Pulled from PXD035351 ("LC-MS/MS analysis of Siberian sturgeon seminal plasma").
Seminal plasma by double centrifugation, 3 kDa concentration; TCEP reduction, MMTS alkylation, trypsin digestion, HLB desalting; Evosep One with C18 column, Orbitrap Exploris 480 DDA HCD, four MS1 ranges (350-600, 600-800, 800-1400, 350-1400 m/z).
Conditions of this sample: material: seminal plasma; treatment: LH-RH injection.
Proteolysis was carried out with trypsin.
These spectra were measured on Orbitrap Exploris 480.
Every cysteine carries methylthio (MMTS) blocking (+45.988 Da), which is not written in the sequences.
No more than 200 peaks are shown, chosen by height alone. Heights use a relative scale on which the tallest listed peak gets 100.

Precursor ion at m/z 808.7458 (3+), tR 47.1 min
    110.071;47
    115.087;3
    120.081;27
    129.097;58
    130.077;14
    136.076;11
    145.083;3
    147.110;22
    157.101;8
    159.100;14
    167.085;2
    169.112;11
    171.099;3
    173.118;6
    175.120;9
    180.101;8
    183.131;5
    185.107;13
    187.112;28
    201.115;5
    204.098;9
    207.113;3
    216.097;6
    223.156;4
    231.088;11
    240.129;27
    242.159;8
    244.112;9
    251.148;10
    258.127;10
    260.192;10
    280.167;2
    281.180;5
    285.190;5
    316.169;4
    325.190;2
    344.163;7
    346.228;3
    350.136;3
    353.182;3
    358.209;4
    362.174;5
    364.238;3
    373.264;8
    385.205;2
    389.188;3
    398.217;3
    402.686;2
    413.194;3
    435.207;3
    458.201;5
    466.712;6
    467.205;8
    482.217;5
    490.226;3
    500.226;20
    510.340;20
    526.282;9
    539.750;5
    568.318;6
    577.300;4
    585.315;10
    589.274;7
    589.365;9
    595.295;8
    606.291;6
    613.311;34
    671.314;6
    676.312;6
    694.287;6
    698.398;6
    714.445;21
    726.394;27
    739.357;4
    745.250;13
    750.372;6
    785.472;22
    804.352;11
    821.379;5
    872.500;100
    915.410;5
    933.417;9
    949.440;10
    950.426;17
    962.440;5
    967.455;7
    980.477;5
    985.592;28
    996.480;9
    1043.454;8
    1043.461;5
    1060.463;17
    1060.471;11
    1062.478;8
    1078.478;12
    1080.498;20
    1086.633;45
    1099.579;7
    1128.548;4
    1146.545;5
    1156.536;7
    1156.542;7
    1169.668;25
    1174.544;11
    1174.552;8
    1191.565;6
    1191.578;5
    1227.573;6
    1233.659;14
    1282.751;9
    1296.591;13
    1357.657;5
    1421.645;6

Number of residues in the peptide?
Residue count: 21.

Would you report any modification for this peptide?
Yes. On the peptide: oxidation on M5 and oxidation on M11.

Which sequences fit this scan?
QKTTM[Oxidation]TNEQLM[Oxidation]TISAGFHLLK, probability 0.99

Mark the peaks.
110.071 (immonium H), 120.081 (b2-H2O^2), 147.110 (y1), 216.097 (int. SAG), 260.192 (y2), 344.163 (int. LM[Oxidation]T-H2O), 350.136 (int. TTM[Oxidation]), 358.209 (b3), 362.174 (int. LM[Oxidation]T), 389.188 (int. QLM[Oxidation]), 398.217 (int. FHL), 402.686 (b7-NH3^2), 413.194 (int. AGFH), 466.712 (b8-H2O^2), 467.205 (b8-NH3^2), 510.340 (y4), 539.750 (b9^2), 589.274 (b5-NH3), 606.291 (b5), 785.472 (y7), 804.352 (b7-NH3), 821.379 (b7), 872.500 (y8), 933.417 (b8-NH3), 949.440 (b17-NH3^2), 950.426 (b8), 985.592 (y9), 1060.471 (b9-H2O), 1078.478 (b9), 1086.633 (y10), 1169.668 (y11-CH4SO), 1174.544 (b10-NH3), 1191.565 (b10), 1233.659 (y11), 1282.751 (y12-CH4SO), 1421.645 (b12-H2O)

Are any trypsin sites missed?
The enzyme failed to cut after K2, giving a count of 1.

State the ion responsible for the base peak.
The ion at m/z 872.500 is y8, corresponding to the last 8 residues (SAGFHLLK), charge 1+.

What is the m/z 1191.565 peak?
The m/z 1191.565 peak is b10, meaning the first 10 residues (QKTTMTNEQL), charge 1+.

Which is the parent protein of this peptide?
Serum albumin 2 (EOD39_11471, A0A662YVA5, Acipenser ruthenus), residues 599 to 619.